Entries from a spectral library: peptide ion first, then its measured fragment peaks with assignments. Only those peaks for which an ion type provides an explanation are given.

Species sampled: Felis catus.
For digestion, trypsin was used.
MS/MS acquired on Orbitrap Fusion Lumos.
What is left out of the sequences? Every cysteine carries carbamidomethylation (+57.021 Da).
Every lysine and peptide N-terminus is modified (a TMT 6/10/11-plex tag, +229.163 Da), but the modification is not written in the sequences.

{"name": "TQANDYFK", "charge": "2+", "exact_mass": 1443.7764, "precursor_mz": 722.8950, "peak_list": [[136.075, 4, "Y immonium"], [230.170, 100, "intact tag"], [303.223, 11, "a1+"], [331.217, 25, "b1+"], [376.275, 46, "y1+"], [431.281, 9, "a2+"], [441.265, 6, "b2-H2O+"], [459.276, 29, "b2+"], [502.319, 11, "a3+"], [523.344, 29, "y2+"], [530.314, 18, "b3+"], [644.354, 13, "b4+"], [686.406, 74, "y3+"], [713.888, 20, "p-H2O++"], [714.381, 30, "p-NH3++"], [742.354, 4, "b5-NH3+"], [759.381, 83, "b5+"], [801.432, 19, "y4+"], [894.450, 10, "a6+"], [898.453, 4, "y5-NH3+"], [915.476, 27, "y5+"], [922.445, 25, "b6+"], [986.510, 27, "y6+"], [1041.517, 4, "a7+"], [1069.509, 14, "b7+"], [1097.541, 9, "y7-NH3+"], [1114.572, 14, "y7+"]]}
Chance of being right: 0.99

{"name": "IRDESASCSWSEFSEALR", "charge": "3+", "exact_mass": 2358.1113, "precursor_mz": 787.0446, "peak_list": [[120.081, 11, "F immonium"], [133.043, 9, "C(cam) immonium"], [159.092, 44, "W immonium"], [175.119, 27, "y1+"], [217.082, 7, "int ES"], [230.170, 14, "intact tag"], [271.177, 6, "y2-NH3+"], [307.695, 16, "b3++"], [359.240, 17, "y3+"], [372.217, 6, "b4++"], [415.732, 6, "b5++"], [451.251, 8, "b6++"], [488.284, 6, "y4+"], [494.767, 10, "b7++"], [574.782, 26, "b8++"], [575.315, 22, "y5+"], [609.293, 11, "b9-H2O++"], [614.381, 6, "b3+"], [618.299, 32, "b9++"], [711.338, 15, "b10++"], [722.383, 40, "y6+"], [745.849, 10, "b11-H2O++"], [754.854, 18, "b11++"], [781.043, 19, "p-H2O+++"], [810.370, 9, "b12-H2O++"], [813.431, 10, "b5-NH3+"], [819.375, 27, "b12++"], [851.426, 34, "y7+"], [873.497, 8, "a6+"], [884.467, 8, "b6-NH3+"], [892.911, 7, "b13++"], [901.493, 6, "b6+"], [920.449, 7, "y8-H2O+"], [927.418, 8, "b14-H2O++"], [936.425, 6, "b14++"], [938.457, 100, "y8+"], [960.529, 8, "a7+"], [971.501, 7, "b7-NH3+"], [988.526, 10, "b7+"], [1000.944, 12, "b15++"], [1036.465, 7, "b16++"], [1092.998, 8, "b17++"], [1124.537, 29, "y9+"], [1207.591, 17, "a9+"], [1211.568, 26, "y10+"], [1217.578, 13, "b9-H2O+"], [1235.587, 16, "b9+"], [1371.604, 6, "y11+"]]}
Chance of being right: 0.99

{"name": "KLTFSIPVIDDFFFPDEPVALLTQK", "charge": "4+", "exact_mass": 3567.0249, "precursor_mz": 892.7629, "peak_list": [[120.080, 63, "F immonium"], [169.133, 16, "int PV-CO"], [197.128, 18, "int PV"], [213.086, 19, "int PD"], [230.170, 24, "intact tag"], [245.076, 5, "int DE"], [268.165, 10, "int PVA"], [342.129, 25, "int PDE"], [376.275, 28, "y1+"], [381.250, 10, "int PVAL"], [425.236, 8, "int PVID"], [489.198, 7, "int FPDE"], [504.334, 20, "y2+"], [518.333, 16, "b5++"], [540.265, 16, "int PVIDD"], [574.875, 58, "b6++"], [605.381, 56, "y3+"], [623.404, 6, "b7++"], [623.906, 9, "b7++ isotope"], [672.935, 57, "b8++"], [718.465, 36, "y4+"], [729.477, 19, "b9++"], [786.988, 12, "b10++"], [787.492, 20, "b10++ isotope"], [831.549, 16, "y5+"], [844.504, 100, "b11++"], [902.586, 19, "y6+"], [918.036, 31, "b12++"], [991.571, 23, "b13++"], [1017.649, 7, "b5-H2O+"], [1035.655, 16, "b5+"], [1098.708, 20, "y8+"], [1148.743, 33, "b6+"], [1439.834, 11, "y11+"], [1440.828, 12, "y11+ isotope"]]}
Chance of being right: 0.99

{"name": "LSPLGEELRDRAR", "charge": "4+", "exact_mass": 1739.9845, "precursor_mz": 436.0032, "peak_list": [[102.055, 3, "E immonium"], [112.087, 2, "R-NH3 immonium"], [157.108, 3, "y1-H2O+"], [159.076, 2, "int GE-CO"], [175.119, 7, "y1+"], [187.071, 3, "int GE"], [201.632, 4, "y3++"], [230.170, 11, "intact tag"], [246.156, 5, "y2+"], [262.828, 7, "y6+++"], [305.842, 4, "y7+++"], [315.259, 5, "a1+"], [343.254, 18, "b1+"], [367.863, 2, "y9+++"], [368.198, 2, "y9+++ isotope"], [384.733, 3, "y6-H2O++"], [385.227, 6, "y3-NH3+"], [402.257, 5, "y3+"], [402.291, 6, "a2+"], [412.276, 16, "b2-H2O+"], [430.286, 100, "b2+"], [437.910, 2, "y11+++"], [449.253, 2, "y7-H2O++"], [449.749, 5, "y7-NH3++"], [458.259, 2, "y7++"], [500.258, 3, "y4-NH3+"], [514.270, 4, "y8-NH3++"], [542.286, 23, "y9-H2O++"], [542.782, 32, "y9-NH3++"], [551.292, 24, "y9++"], [598.828, 5, "y10-H2O++"], [599.324, 8, "y10-NH3++"], [607.834, 8, "y10++"], [647.853, 3, "y11-NH3++"], [656.362, 2, "y11++"], [656.862, 2, "y11++ isotope"], [691.368, 2, "y12-NH3++"], [697.444, 2, "b5+"], [699.876, 2, "y12++"]]}
Chance of being right: 0.99